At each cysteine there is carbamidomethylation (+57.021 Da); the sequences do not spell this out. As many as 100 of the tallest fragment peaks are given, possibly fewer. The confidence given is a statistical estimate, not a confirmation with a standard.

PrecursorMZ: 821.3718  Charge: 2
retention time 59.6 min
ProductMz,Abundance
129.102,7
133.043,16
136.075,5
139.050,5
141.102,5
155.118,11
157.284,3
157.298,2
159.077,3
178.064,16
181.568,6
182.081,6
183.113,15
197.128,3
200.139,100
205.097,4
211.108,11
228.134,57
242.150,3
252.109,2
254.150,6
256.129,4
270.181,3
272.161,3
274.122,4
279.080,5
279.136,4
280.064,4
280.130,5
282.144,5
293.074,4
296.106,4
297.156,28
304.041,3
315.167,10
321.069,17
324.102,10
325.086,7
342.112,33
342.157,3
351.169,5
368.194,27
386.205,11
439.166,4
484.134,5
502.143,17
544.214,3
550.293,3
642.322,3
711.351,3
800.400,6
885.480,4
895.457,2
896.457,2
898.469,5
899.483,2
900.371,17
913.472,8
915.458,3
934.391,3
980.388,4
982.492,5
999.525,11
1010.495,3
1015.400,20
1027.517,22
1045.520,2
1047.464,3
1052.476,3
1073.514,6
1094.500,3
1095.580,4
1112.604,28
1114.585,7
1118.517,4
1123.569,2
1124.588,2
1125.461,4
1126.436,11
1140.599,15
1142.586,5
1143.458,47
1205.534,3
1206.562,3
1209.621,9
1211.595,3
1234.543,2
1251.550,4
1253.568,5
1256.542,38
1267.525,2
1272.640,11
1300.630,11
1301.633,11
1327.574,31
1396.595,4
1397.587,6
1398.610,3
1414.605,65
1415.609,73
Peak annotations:
y1+: 182.081
y2+: 342.112
y3+: 502.143
y6+: 900.371
y7+: 1015.400
y8+: 1143.458
y9+: 1256.542
y10+: 1327.574
y11+: 1414.605
b2+: 228.134
b3+: 315.167
b4+: 386.205
b8+: 898.469
b9+: 1027.517
b10+: 1140.599
b11+: 1300.630
y2-H2O+: 324.102
y3-H2O+: 484.134
y8-NH3+: 1126.436
y11-H2O+: 1396.595
y11-NH3+: 1397.587
b2-NH3+: 211.108
b3-H2O+: 297.156
b4-H2O+: 368.194
b9-NH3+: 1010.495
b10-NH3+: 1123.569
a2+: 200.139
a9+: 999.525
a10+: 1112.604
a11+: 1272.640
internal SA: 159.077
internal IQ: 242.150
internal LSA-H2O: 254.150
internal LSA: 272.161
internal IC: 274.122
internal CC-CO: 293.074
internal CC: 321.069
imm. C(cam): 133.043
imm. Y: 136.075
b11+ iso1: 1301.633
y11+ iso1: 1415.609
What it could be: {"NLSAIQDREICCY": "99%"}
Theoretical neutral mass: 1640.7287 Da; Precursor mass error: +0.2 ppm; Measured neutral mass: 1640.729 Da; Order not fixed by the main ion series: N1-L2

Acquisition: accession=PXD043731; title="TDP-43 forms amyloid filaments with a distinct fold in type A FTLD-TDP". Source organism: Homo sapiens. The proteins underwent chymotrypsin digestion. The spectra come from Orbitrap Eclipse, and fragmentation was by HCD.